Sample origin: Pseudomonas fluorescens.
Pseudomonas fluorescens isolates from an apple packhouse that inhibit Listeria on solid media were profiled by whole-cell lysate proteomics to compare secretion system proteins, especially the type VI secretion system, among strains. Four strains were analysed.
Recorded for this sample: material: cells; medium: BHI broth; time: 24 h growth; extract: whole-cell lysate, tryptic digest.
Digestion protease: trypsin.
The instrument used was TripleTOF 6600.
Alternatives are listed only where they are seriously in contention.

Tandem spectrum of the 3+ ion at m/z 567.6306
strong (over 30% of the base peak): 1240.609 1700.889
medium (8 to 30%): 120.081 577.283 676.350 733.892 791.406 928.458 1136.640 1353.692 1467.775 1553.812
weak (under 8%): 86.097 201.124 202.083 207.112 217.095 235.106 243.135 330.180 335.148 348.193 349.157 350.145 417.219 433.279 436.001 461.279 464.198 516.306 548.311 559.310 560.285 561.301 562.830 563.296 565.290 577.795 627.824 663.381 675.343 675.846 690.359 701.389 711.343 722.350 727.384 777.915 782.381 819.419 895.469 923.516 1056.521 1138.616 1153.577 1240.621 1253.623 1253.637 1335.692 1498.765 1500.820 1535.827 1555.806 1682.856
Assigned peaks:
| m/z | ion |
|---|---|
| 335.148 | y2 +C(cam)R |
| 464.198 | y3 +E |
| 577.283 | y4 +I |
| 690.359 | y5 +L |
| 791.406 | y6 +T |
| 928.458 | y7 +H |
| 1056.521 | y8 +Q |
| 1153.577 | y9 +P |
| 1240.609 | y10 +S |
| 1353.692 | y11 +L |
| 733.892 | y12^2+ +L |
| 1553.812 | y13 +S |
| 235.106 | b2 +FS |
| 348.193 | b3 +L |
| 461.279 | b4 +L |
| 548.311 | b5 +S |
| 1335.692 | y11-H2O |
| 1535.827 | y13-H2O |
| 217.095 | b2-H2O |
| 330.180 | b3-H2O |
| 207.112 | a2 |
| 433.279 | a4 |
| 201.124 | internal SL |
| 243.135 | internal IE |
| 86.097 | L/I immonium |
| 120.081 | F immonium |
Matches:
1. FSLLSPQHTLIEC(cam)R (very strong)
Modified residues: carbamidomethylation on C13
Theoretical neutral mass: 1699.8716 Da
Precursor error: -0.9 ppm
Explained intensity: 49%
Bond coverage: 12 of 13
Order taken from the database: C13-R14